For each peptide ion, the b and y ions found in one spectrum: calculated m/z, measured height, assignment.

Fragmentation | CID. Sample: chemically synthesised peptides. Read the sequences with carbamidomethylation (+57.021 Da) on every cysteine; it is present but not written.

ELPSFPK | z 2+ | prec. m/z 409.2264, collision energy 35
243.134[5] b2;
244.166[17] y2;
288.163[100] y5++;
391.234[13] y3;
478.266[6] y4;
575.319[23] y5

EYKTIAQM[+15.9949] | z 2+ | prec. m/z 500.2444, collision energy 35
166.053[49] y1;
293.113[5] b2;
294.112[59] y2;
353.692[1] b6++;
354.191[6] y6++;
365.149[100] y3;
417.721[3] b7++;
421.208[5] b3;
435.723[4] y7++;
478.233[19] y4;
522.256[1] b4;
579.281[45] y5;
635.340[11] b5;
706.377[9] b6;
707.376[25] y6;
834.436[9] b7

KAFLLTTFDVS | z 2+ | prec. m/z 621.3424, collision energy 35
205.118[4] y2;
320.145[2] y3;
347.208[3] b3;
460.292[18] b4;
467.214[5] y4;
519.287[13] b9++;
568.261[6] y5;
568.821[100] b10++;
573.376[65] b5;
669.309[26] y6;
674.424[14] b6;
775.471[9] b7;
782.393[7] y7;
895.477[3] y8;
922.540[11] b8;
1037.567[46] b9;
1042.546[1] y9;
1136.635[7] b10

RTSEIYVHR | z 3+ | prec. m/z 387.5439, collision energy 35
129.582[1] b2++;
156.593[5] y2++;
175.119[15] y1;
206.127[15] y3++;
237.619[1] b4++;
258.156[2] b2;
287.658[70] y4++;
294.161[8] b5++;
312.178[71] y2;
344.200[38] y5++;
345.188[3] b3;
375.693[8] b6++;
411.246[100] y3;
425.227[3] b7++;
452.238[2] y7++;
474.231[98] b4;
493.756[10] b8++;
502.762[6] y8++;
574.310[72] y4;
587.315[97] b5;
687.394[2] y5;
750.378[24] b6;
849.446[3] b7

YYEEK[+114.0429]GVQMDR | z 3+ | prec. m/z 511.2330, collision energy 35
175.119[4] y1;
275.126[9] y4++;
290.146[7] y2;
324.660[5] y5++;
327.134[25] b2;
353.171[2] y6++;
414.182[6] b5++;
421.186[30] y3;
442.693[1] b6++;
456.177[9] b3;
474.240[15] y7++;
492.227[53] b7++;
538.761[11] y8++;
549.245[80] y4;
556.256[12] b8++;
585.219[12] b4;
603.283[100] y9++;
621.777[2] b9++;
648.313[4] y5;
679.290[2] b10++;
684.814[30] y10++;
705.335[12] y6;
827.357[5] b5;
884.378[5] b6;
983.447[5] b7

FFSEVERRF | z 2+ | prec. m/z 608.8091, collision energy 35
295.144[4] b2;
322.187[2] y2;
353.703[4] y5++;
382.176[2] b3;
418.225[1] y6++;
461.741[4] y7++;
478.288[16] y3;
511.219[2] b4;
526.270[16] b8++;
535.275[100] y8++;
739.330[3] b6;
895.431[2] b7

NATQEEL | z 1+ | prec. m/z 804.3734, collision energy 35
287.135[4] b3;
390.187[4] y3;
415.194[11] b4;
518.246[16] y4;
544.236[51] b5;
619.293[29] y5;
673.279[100] b6;
690.330[4] y6

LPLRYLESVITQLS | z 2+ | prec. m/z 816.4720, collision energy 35
347.193[4] y3;
448.240[13] y4;
480.329[4] b4;
536.313[9] b9++;
561.324[10] y5;
592.856[10] b10++;
643.393[15] b5;
660.393[5] y6;
707.409[88] b12++;
711.404[2] y12++;
747.425[7] y7;
756.477[17] b6;
759.930[3] y13++;
763.951[100] b13++;
876.467[4] y8;
885.519[27] b7;
972.551[9] b8;
989.551[1] y9;
1071.620[49] b9;
1152.615[2] y10;
1184.704[73] b10;
1285.751[23] b11;
1308.716[1] y11;
1413.810[8] b12

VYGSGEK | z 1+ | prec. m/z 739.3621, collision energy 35
263.139[4] b2;
276.155[5] y2;
320.160[3] b3;
333.177[19] y3;
407.193[4] b4;
420.209[23] y4;
464.214[6] b5;
477.230[100] y5;
593.257[30] b6;
640.294[40] y6

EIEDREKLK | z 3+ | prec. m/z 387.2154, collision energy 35
147.113[5] y1;
194.650[5] y3++;
243.134[8] b2;
259.171[4] y4++;
260.197[4] y2;
322.156[2] b5++;
337.221[39] y5++;
372.177[50] b3;
388.292[1] y3;
394.735[100] y6++;
450.725[78] b7++;
459.256[95] y7++;
487.203[4] b4;
507.267[52] b8++;
515.798[16] y8++;
517.334[8] y4;
643.305[3] b5

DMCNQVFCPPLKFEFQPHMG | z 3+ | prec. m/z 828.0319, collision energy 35
407.105[5] b3;
441.191[4] y4;
521.148[2] b4;
560.766[8] y9++;
569.250[2] y5;
649.207[11] b5;
665.834[3] y11++;
714.361[63] y12++;
716.318[6] y6;
745.833[37] b12++;
748.275[17] b6;
794.376[44] y13++;
819.367[1] b13++;
845.361[2] y7;
867.910[100] y14++;
883.889[3] b14++;
895.344[6] b7;
917.444[63] y15++;
957.423[3] b15++;
981.474[17] y16++;
992.429[13] y8;
1021.452[5] b16++;
1038.495[40] y17++;
1055.374[9] b8;
1118.510[15] y18++;
1120.524[3] y9;
1362.564[3] b11;
1427.714[1] y12

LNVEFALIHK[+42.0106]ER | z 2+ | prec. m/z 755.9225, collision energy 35
228.134[5] b2;
304.162[5] y2;
327.203[3] b3;
419.251[1] y6++;
454.769[2] y7++;
456.245[6] b4;
474.267[31] y3;
519.293[1] b9++;
528.303[10] y8++;
592.825[12] y9++;
603.314[4] b5;
611.326[100] y4;
642.359[47] y10++;
674.351[13] b6;
699.380[13] y11++;
724.410[61] y5;
787.435[15] b7;
837.494[47] y6;
900.519[11] b8;
908.531[44] y7;
1037.578[18] b9;
1055.600[47] y8;
1184.642[23] y9;
1207.683[9] b10;
1283.711[6] y10;
1336.726[8] b11

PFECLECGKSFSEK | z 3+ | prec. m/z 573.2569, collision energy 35
245.128[7] b2;
363.187[3] y3;
374.171[5] b3;
391.706[3] y7++;
471.721[17] y8++;
510.256[2] y4;
534.202[6] b4;
536.242[5] y9++;
561.241[3] b9++;
592.784[4] y10++;
597.288[8] y5;
647.286[4] b5;
672.800[25] y11++;
725.383[2] y6;
737.321[100] y12++;
776.328[8] b6;
782.404[6] y7;
786.329[5] b13++;
810.855[48] y13++;
936.359[2] b7;
942.435[6] y8;
993.380[2] b8;
1071.478[2] y9